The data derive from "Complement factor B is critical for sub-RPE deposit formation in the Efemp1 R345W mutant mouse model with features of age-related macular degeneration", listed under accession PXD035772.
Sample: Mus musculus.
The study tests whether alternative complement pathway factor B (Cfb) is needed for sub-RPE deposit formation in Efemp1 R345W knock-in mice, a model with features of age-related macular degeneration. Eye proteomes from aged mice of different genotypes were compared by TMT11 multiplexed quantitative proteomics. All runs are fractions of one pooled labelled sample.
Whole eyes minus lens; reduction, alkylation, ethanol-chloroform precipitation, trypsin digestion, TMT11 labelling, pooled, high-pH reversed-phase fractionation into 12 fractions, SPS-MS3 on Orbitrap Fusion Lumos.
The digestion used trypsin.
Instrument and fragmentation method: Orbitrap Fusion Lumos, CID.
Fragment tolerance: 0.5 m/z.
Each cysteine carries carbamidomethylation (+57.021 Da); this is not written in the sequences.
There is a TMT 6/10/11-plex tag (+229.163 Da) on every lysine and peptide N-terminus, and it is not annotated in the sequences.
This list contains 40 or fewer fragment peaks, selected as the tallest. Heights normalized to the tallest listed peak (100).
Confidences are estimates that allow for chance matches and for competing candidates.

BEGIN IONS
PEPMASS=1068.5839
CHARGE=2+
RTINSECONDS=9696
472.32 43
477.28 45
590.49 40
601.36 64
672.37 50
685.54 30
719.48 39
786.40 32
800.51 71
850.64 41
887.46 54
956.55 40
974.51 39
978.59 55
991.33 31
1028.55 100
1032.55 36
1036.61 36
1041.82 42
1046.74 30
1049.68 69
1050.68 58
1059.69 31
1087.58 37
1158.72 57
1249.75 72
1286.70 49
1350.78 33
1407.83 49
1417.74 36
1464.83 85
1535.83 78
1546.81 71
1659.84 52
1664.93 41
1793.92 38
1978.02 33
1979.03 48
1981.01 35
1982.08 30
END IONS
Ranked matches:
1. LEEAGGTSLAQMEITK	99%
PTMs: only the fixed ones
Calculated monoisotopic mass: 2135.1550 Da
Matched intensity: 70%
Taxon: Mus musculus
Stretches of unproven order: T15-K16
Peak labels: y2 (477.28) | y3 (590.49) | y4 (719.48) | y5 (850.64) | y6 (978.59) | y7 (1049.68) | y9 (1249.75) | y10 (1350.78) | y11 (1407.83) | y12 (1464.83) | y13 (1535.83) | y14 (1664.93) | y15 (1793.92) | b2 (472.32) | b3 (601.36) | b4 (672.37) | b6 (786.40) | b7 (887.46) | b8 (974.51) | b9 (1087.58) | b10 (1158.72) | b11 (1286.70) | b12 (1417.74) | b13 (1546.81) | b14 (1659.84) | b8-18 (956.55) | p-18^2 (1059.69)